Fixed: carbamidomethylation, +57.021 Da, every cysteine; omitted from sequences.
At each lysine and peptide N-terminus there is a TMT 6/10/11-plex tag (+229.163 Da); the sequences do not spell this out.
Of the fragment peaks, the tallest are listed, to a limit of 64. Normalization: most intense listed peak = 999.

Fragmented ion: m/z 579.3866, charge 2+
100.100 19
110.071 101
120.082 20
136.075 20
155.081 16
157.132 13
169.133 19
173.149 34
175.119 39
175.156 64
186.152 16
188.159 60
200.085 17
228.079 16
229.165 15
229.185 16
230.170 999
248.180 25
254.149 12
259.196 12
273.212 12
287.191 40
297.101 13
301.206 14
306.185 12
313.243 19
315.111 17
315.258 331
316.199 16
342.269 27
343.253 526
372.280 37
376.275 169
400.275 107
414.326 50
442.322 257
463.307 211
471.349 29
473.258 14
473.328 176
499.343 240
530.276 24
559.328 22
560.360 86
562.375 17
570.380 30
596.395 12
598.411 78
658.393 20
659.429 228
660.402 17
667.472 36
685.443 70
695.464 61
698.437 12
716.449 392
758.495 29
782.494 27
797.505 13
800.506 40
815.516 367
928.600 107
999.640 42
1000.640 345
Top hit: GLVVSPK
Chance of being right: 50%
Competing matches: GIVVSPK (50%)
Leucine and isoleucine cannot be told apart here.
Measured neutral mass: 1156.759 Da
Fragment matches for the leading candidate:
100.100 19 ?
110.071 101 ?
120.082 20 ?
136.075 20 ?
155.081 16 ?
157.132 13 ?
169.133 19 ?
173.149 34 ?
175.119 39 ?
175.156 64 ?
186.152 16 ?
188.159 60 ?
200.085 17 ?
228.079 16 ?
229.165 15 ?
229.185 16 ?
230.170 999 cleaved tag
248.180 25 ?
254.149 12 ?
259.196 12 a1
273.212 12 ?
287.191 40 b1
297.101 13 ?
301.206 14 ?
306.185 12 ?
313.243 19 ?
315.111 17 ?
315.258 331 ?
316.199 16 ?
342.269 27 ?
343.253 526 ?
372.280 37 a2
376.275 169 y1
400.275 107 b2
414.326 50 ?
442.322 257 ?
463.307 211 ?
471.349 29 a3
473.258 14 ?
473.328 176 y2
499.343 240 b3
530.276 24 ?
559.328 22 ?
560.360 86 y3
562.375 17 ?
570.380 30 p-H2O(2+)
596.395 12 ?
598.411 78 b4
658.393 20 ?
659.429 228 y4
660.402 17 ?
667.472 36 ?
685.443 70 b5
695.464 61 ?
698.437 12 ?
716.449 392 ?
758.495 29 y5
782.494 27 b6
797.505 13 ?
800.506 40 ?
815.516 367 ?
928.600 107 ?
999.640 42 ?
1000.640 345 ?

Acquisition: Organism of origin: Nematostella vectensis. Experimental condition: material: decellularized mesoglea (extracellular matrix). enzyme=trypsin. Data acquired on Q Exactive.